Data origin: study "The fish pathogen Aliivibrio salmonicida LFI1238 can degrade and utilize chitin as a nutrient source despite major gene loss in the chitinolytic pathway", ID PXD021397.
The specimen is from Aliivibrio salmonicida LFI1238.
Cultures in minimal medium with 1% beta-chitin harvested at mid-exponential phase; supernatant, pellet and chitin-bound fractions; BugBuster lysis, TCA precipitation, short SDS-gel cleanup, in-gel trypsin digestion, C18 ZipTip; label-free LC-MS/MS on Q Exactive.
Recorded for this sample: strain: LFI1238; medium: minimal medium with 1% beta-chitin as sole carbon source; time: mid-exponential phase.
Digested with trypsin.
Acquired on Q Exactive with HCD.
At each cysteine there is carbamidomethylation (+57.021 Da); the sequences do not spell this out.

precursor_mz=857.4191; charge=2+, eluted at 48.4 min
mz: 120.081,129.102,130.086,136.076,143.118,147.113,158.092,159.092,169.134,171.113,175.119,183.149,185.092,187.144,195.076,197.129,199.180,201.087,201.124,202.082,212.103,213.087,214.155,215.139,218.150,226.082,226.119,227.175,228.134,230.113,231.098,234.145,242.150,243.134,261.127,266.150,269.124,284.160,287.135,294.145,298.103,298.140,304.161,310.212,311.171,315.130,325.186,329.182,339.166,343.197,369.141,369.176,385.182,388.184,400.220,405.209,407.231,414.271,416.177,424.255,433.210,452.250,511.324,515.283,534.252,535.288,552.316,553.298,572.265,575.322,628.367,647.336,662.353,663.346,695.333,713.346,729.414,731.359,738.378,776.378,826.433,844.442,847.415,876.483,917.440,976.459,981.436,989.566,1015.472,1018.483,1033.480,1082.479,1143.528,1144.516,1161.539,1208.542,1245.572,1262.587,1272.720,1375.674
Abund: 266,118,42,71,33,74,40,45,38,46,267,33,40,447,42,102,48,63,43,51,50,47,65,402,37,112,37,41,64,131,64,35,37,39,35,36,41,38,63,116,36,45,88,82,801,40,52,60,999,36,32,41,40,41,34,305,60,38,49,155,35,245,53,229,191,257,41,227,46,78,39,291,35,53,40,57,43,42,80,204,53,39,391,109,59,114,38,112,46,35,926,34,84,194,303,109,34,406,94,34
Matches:
1) [Gln->pyro-Glu]-QNILTQGEAELETER | 99%
Theoretical neutral mass: 1712.8217 Da
Intensity explained: 65%
Bond coverage: 13 of 14
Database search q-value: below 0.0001
Protein's organism: Aliivibrio salmonicida
Identified fragments: 175.119 is y1, 304.161 is y2, 405.209 is y3, 534.252 is y4, 647.336 is y5, 776.378 is y6, 847.415 is y7, 976.459 is y8, 1033.480 is y9, 1161.539 is y10, 1262.587 is y11, 1375.674 is y12, 226.082 is b2, 339.166 is b3, 452.250 is b4, 553.298 is b5, 738.378 is b7, 158.092 is y1-NH3, 287.135 is y2-NH3, 388.184 is y3-NH3, 1015.472 is y9-H2O, 1143.528 is y10-H2O, 1144.516 is y10-NH3, 572.265 is y10-H2O++, 535.288 is b5-H2O, 663.346 is b6-H2O, 311.171 is a3, 424.255 is a4, 199.180 is int. IL-CO, 201.087 is int. EA, 212.103 is int. TQ-H2O, 213.087 is int. ET-H2O, 227.175 is int. IL, 228.134 is int. NI, 230.113 is int. TQ, 231.098 is int. ET, 243.134 is int. EL, 315.130 is int. QGE, 325.186 is int. LTQ-H2O, 343.197 is int. LTQ, 400.220 is int. LTQG, 416.177 is int. TQGE
Likely interfering peptide: TLTEAGSAIILGAQNSDLNNSGAFTGDM[Oxidation]SPAM[Oxidation]LK (4+), giving 147.113 is y1, 215.139 is b2, 407.231 is y3, 575.322 is y5, 662.353 is y6, 731.359 is b8, 844.442 is b9, 981.436 is y9, 1082.479 is y10